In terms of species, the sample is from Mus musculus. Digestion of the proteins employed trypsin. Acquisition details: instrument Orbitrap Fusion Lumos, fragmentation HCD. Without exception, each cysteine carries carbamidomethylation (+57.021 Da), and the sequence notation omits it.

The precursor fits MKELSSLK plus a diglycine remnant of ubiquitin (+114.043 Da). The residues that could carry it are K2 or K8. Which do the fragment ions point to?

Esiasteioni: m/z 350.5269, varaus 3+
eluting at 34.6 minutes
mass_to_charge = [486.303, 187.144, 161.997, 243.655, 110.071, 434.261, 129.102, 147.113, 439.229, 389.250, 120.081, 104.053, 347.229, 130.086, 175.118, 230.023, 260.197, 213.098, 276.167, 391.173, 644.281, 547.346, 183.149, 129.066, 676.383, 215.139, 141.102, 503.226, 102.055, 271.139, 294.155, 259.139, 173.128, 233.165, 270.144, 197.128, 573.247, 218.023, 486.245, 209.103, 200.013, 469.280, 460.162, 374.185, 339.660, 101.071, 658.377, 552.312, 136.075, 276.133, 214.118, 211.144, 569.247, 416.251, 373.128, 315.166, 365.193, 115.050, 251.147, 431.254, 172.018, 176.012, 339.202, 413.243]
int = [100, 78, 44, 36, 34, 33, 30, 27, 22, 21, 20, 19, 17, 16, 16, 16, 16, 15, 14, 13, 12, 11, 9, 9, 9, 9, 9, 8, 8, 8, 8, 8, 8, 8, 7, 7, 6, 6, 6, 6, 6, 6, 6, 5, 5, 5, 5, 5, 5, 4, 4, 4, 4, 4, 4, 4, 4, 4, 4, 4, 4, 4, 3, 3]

The answer is K2, corresponding to MK[+114.0429]ELSSLK. Checked against y1 at 147.113, y3 at 347.229 and y4 at 434.261: K2 fits, no fit for K8.

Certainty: confident, 99%
Peaks accounted for: 102.055 -> immonium E, 104.053 -> immonium M, 129.102 -> y1-H2O, 130.086 -> y1-NH3, 147.113 -> y1, 260.197 -> y2, 347.229 -> y3, 374.185 -> b2, 416.251 -> y4-H2O, 434.261 -> y4, 503.226 -> b3, 547.346 -> y5, 658.377 -> y6-H2O, 676.383 -> y6